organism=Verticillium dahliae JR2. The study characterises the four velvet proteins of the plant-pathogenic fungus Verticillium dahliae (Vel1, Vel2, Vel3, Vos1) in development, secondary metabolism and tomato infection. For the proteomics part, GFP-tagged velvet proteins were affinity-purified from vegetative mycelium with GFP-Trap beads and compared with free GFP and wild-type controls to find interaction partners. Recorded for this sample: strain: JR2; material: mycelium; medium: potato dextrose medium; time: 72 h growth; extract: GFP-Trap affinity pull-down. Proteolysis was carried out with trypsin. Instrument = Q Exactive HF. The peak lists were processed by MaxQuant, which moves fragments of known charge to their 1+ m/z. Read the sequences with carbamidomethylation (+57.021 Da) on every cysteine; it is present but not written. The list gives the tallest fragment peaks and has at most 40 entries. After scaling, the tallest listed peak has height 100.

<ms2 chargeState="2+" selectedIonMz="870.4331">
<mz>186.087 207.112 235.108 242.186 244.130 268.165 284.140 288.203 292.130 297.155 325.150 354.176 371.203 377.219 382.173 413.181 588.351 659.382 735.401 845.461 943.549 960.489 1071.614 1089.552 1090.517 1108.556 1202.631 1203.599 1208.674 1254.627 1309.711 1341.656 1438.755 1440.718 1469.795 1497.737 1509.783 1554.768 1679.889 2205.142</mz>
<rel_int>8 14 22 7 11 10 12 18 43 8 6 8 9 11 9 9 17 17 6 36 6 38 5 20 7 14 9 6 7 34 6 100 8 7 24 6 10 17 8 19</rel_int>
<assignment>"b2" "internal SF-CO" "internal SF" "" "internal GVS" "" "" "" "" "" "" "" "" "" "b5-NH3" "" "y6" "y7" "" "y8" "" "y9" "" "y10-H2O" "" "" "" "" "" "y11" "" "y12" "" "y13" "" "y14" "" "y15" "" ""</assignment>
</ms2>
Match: GQGGVSFFDWASGGLVR (high, 90%)
Modified residues: none
Formula: C79H114N22O23
Calculated monoisotopic mass: 1738.8427 Da
Share of listed intensity explained: 56%
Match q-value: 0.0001
Protein's organism: Verticillium dahliae
Residues the ladder does not order: G1-Q2, S12-R17